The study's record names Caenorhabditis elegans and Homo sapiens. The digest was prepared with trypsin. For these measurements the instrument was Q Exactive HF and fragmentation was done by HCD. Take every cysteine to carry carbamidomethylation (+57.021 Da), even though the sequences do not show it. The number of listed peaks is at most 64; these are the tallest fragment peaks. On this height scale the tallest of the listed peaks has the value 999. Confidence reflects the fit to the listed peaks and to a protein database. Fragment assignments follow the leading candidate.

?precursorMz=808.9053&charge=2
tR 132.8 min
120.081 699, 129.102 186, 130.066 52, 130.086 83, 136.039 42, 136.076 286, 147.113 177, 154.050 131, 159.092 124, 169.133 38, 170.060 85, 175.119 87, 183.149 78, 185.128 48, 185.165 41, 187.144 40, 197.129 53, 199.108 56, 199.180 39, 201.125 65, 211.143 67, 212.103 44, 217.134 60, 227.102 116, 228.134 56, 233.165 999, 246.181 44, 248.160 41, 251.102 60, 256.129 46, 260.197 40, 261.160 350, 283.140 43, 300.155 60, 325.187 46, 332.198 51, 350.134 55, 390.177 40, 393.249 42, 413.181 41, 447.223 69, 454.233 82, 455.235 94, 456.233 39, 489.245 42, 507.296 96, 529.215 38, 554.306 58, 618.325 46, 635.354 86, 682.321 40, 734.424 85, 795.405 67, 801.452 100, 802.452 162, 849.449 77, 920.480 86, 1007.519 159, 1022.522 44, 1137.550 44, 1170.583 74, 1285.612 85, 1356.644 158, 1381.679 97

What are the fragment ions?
{"y1+": 147.113, "y2+": 246.181, "y3+": 393.249, "y4+": 507.296, "y5+": 635.354, "y6+": 734.424, "y7+": 849.449, "y8+": 920.480, "y9+": 1007.519, "y10+": 1170.583, "y11+": 1285.612, "y12+": 1356.644, "b2+": 261.160, "b3+": 332.198, "b4+": 447.223, "y1-H2O+": 129.102, "y1-NH3+": 130.086, "y5-NH3+": 618.325, "a2+": 233.165, "int. IA": 185.128, "int. VQ": 228.134, "int. YS": 251.102, "int. IAD": 300.155, "int. ADY": 350.134, "int. QNF": 390.177, "int. VQNF": 489.245, "imm. F": 120.081, "imm. Y": 136.076}

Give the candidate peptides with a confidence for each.
1. FIADYSADVQNFVK: 0.99